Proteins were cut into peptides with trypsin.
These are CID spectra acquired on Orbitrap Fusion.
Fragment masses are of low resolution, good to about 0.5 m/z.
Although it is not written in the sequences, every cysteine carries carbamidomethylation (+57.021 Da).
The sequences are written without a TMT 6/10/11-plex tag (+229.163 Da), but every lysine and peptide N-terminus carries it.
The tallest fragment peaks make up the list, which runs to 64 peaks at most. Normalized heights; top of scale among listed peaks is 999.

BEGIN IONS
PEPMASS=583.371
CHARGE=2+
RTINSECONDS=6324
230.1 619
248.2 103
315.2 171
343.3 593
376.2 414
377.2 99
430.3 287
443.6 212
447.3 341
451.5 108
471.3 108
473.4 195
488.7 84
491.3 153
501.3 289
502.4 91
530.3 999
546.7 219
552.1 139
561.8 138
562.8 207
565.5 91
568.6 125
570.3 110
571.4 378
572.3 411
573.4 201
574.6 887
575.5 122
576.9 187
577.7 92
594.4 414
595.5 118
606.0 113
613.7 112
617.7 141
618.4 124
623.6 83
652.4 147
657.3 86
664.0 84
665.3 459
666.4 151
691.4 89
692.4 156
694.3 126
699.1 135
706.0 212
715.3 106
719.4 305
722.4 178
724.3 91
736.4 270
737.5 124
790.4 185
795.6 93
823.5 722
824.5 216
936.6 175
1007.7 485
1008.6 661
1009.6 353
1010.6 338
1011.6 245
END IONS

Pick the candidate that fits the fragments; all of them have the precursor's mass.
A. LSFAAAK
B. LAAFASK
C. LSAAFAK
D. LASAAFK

Answer C: LSAAFAK.

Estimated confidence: 0.99
Ions assigned: y_1 +K = 376.2, y_2 +A = 447.3, y_3 +F = 594.4, y_4 +A = 665.3, y_5 +A = 736.4, y_6 +S = 823.5, b_1 +L = 343.3, b_2 +S = 430.3, b_3 +A = 501.3, b_4 +A = 572.3, b_5 +F = 719.4, b_6 +A = 790.4, a_1 = 315.2, prec-H2O(2+) = 574.6, y_1 13C = 377.2, b_3 13C = 502.4, b_4 13C = 573.4, y_3 13C = 595.5, y_4 13C = 666.4, y_5 13C = 737.5, y_6 13C = 824.5